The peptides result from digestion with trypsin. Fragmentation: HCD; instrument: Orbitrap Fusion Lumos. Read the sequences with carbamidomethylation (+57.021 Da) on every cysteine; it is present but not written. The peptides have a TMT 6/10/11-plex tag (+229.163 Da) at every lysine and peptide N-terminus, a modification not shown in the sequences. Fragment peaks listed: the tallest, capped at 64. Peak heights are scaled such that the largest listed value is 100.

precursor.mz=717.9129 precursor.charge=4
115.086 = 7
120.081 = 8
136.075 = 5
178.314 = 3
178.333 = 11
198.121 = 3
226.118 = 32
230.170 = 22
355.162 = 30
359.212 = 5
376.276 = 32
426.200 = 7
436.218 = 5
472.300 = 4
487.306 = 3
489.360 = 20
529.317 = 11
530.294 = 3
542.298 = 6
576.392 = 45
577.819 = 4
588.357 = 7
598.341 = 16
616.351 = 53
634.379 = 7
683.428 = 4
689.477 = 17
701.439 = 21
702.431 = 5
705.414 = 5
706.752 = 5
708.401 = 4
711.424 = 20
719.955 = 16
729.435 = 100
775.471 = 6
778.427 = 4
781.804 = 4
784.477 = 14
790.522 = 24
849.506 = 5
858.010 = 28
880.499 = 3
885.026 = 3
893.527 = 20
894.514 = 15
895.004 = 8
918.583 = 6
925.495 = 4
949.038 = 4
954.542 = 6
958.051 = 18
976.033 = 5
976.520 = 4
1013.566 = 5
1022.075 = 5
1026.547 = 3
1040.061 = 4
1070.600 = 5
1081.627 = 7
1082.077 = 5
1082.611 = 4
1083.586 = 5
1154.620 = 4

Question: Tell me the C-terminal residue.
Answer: K, lysine.

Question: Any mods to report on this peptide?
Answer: Negative.

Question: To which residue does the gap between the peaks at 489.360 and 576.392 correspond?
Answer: Observed difference: 87.032. Matching residue: serine (S). Residue mass: 87.032.

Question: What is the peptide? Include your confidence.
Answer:
1. ELGSLPQEAFEKYQTLSLK (0.99)

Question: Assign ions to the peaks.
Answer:
m/z 729.435: b5
m/z 616.351: b4
m/z 576.392: y3
m/z 226.118: internal-PQ
m/z 376.276: y1
m/z 355.162: internal-PQE
m/z 858.010: y10 2+
m/z 790.522: y5
m/z 230.170: tag ion
m/z 701.439: a5
m/z 893.527: y11 2+
m/z 489.360: y2
m/z 711.424: b5-H2O
m/z 958.051: y12 2+
m/z 689.477: y4
m/z 719.955: y8 2+
m/z 598.341: b4-H2O
m/z 784.477: y9 2+
m/z 529.317: b3
m/z 120.081: imm. F
m/z 588.357: a4
m/z 426.200: internal-PQEA
m/z 634.379: internal-FEK
m/z 918.583: y6
m/z 954.542: b7
m/z 775.471: y9-H2O 2+
m/z 976.033: b13 2+
m/z 136.075: imm. Y
m/z 1022.075: y13 2+
m/z 1070.600: y14 2+
m/z 1013.566: y13-NH3 2+
m/z 359.212: b1
m/z 849.506: y10-NH3 2+
m/z 1082.077: b15-NH3 2+
m/z 705.414: internal-AFEK
m/z 1083.586: b8
m/z 1154.620: b9
m/z 949.038: y12-H2O 2+
m/z 1040.061: b14 2+
m/z 778.427: internal-EKYQ
m/z 472.300: b2
m/z 487.306: internal-EK